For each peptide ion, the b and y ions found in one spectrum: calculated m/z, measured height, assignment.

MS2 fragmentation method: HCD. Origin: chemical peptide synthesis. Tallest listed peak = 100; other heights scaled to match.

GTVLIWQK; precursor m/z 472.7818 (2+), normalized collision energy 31
(147.11 32) = y1
(159.08 44) = b2
(258.14 64) = b3
(275.17 47) = y2
(287.67 6) = y4^2
(344.21 6) = y5^2
(371.23 26) = b4
(393.75 4) = y6^2
(444.27 30) = y7^2
(461.25 76) = y3
(574.33 100) = y4
(670.39 8) = b6
(687.42 96) = y5
(786.49 34) = y6
(798.45 2) = b7

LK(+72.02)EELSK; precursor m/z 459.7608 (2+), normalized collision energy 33
(147.11 26) = y1
(234.14 70) = y2
(314.21 37) = b2
(347.23 31) = y3
(403.22 12) = y6^2
(443.25 16) = b3
(476.27 21) = y4
(572.29 25) = b4
(605.31 92) = y5
(685.38 2) = b5
(805.43 100) = y6

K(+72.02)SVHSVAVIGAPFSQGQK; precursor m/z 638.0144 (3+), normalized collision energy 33
(147.11 51) = y1
(332.19 13) = y3
(391.21 26) = b7^2
(396.21 60) = y7^2
(547.28 39) = y5
(611.31 19) = b5
(694.35 18) = y6
(710.38 13) = b6
(781.42 73) = b7
(791.40 100) = y7
(880.49 58) = b8
(919.46 38) = y9
(1032.55 13) = y10

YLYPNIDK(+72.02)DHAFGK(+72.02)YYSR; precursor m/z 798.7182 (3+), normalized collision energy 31
(175.12 5) = y1
(262.15 8) = y2
(277.15 100) = b2
(394.70 1) = y5^2
(425.21 7) = y3
(440.22 16) = b3
(496.75 1) = y7^2
(532.26 1) = y8^2
(537.27 1) = b4
(588.28 15) = y4
(600.79 6) = y9^2
(658.31 1) = y10^2
(758.36 12) = y11^2
(788.39 2) = y5
(815.88 25) = y12^2
(845.42 16) = y6
(872.42 16) = y13^2
(929.44 15) = y14^2
(977.97 95) = y15^2
(992.48 19) = y7
(1059.50 24) = y16^2
(1063.52 19) = y8
(1110.52 3) = b17^2
(1116.04 1) = y17^2
(1200.58 16) = y9
(1315.61 5) = y10
(1515.72 4) = y11
(1630.75 3) = y12
(1743.83 1) = y13
(1857.88 1) = y14

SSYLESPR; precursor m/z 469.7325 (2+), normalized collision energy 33
(175.07 9) = b2
(175.12 100) = y1
(272.17 12) = y2
(359.20 28) = y3
(488.25 57) = y4
(601.33 59) = y5
(764.39 30) = y6
(851.43 4) = y7

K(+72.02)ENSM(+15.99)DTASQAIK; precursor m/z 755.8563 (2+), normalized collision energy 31
(147.11 79) = y1
(260.20 18) = y2
(309.18 4) = y6^2
(330.17 100) = b2
(331.23 72) = y3
(444.21 87) = b3
(459.29 12) = y4
(526.71 4) = b9^2
(531.24 22) = b4
(534.26 8) = y10^2
(546.32 55) = y5
(590.74 8) = b10^2
(591.28 15) = y11^2
(617.36 27) = y6
(718.41 44) = y7
(793.30 14) = b6
(833.44 50) = y8
(980.47 33) = y9
(1067.50 20) = y10
(1181.55 82) = y11
(1251.52 2) = b11
(1310.59 12) = y12
(1364.60 5) = b12

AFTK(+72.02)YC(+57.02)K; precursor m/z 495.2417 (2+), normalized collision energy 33
(147.11 68) = y1
(219.11 100) = b2
(307.14 2) = y2
(320.16 10) = b3
(520.28 2) = b4
(670.32 3) = y4
(683.34 2) = b5

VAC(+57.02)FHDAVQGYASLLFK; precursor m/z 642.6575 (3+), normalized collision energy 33
(147.11 40) = y1
(171.11 30) = b2
(294.18 56) = y2
(365.65 9) = b6^2
(401.17 17) = b7^2
(407.27 27) = y3
(520.35 14) = y4
(607.38 36) = y5
(678.42 51) = y6
(730.30 57) = b6
(801.33 100) = b7
(841.48 29) = y7
(898.50 85) = y8
(900.40 43) = b8
(913.95 20) = y16^2
(1026.56 19) = y9
(1028.46 10) = b9
(1085.48 17) = b10